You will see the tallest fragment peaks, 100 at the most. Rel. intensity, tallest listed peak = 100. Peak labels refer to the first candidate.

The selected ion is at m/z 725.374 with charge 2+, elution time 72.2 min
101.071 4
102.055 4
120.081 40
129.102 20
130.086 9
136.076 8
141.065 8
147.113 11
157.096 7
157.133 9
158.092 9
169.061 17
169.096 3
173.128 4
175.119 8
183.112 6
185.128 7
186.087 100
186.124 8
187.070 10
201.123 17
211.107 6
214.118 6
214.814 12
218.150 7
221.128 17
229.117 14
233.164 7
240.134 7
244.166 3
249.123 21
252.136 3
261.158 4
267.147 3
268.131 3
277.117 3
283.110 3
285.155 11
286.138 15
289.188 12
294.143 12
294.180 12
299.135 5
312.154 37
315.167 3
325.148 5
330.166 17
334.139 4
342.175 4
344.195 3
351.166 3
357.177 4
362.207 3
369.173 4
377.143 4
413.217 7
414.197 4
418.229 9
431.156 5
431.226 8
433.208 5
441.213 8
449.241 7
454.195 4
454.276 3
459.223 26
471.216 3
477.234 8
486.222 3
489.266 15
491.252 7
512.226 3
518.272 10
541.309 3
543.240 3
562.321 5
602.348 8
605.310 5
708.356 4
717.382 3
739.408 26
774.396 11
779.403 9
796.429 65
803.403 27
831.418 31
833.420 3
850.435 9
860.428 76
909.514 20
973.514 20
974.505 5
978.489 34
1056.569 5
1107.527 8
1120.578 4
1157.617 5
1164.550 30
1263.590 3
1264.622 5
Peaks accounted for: y1+ = 175.12, y4+ = 518.27, y5+ = 605.31, y7+ = 803.40, y8+ = 860.43, y9+ = 973.51, y10+ = 1120.58, b2+ = 229.12, b3+ = 330.17, b4+ = 477.23, y1-NH3+ = 158.09, y4-CH4SO+ = 454.28, y5-CH4SO+ = 541.31, y7-CH4SO+ = 739.41, y8-CH4SO+ = 796.43, y9-CH4SO+ = 909.51, b2-H2O+ = 211.11, b3-H2O+ = 312.15, b4-H2O+ = 459.22, a1+ = 102.06, a2+ = 201.12, a4+ = 449.24, internal PTS-H2O = 268.13, internal PTS = 286.14, internal TFI-H2O = 344.20, internal TFI = 362.21, imm. F = 120.08
Putative peptide: EVTFIGPTSPVM(+15.99)R
Posterior probability: 99%
Alternatives: n/a
Calculated monoisotopic mass: 1448.7334 Da | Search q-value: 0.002 | Neutral mass: 1448.733 Da

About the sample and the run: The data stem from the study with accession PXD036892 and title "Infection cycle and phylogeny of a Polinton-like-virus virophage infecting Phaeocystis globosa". The study isolates and characterises a virophage (PgVV-14T) that co-infects the alga Phaeocystis globosa together with the giant virus PgV-14T. Proteomics was done on purified viral particles, a virophage-only lysate, and infected versus control cells at early, middle and late infection (4, 6 and 8 h). Sample conditions: method: Q Exactive HF. The digest was prepared with trypsin. The spectra were recorded with HCD fragmentation.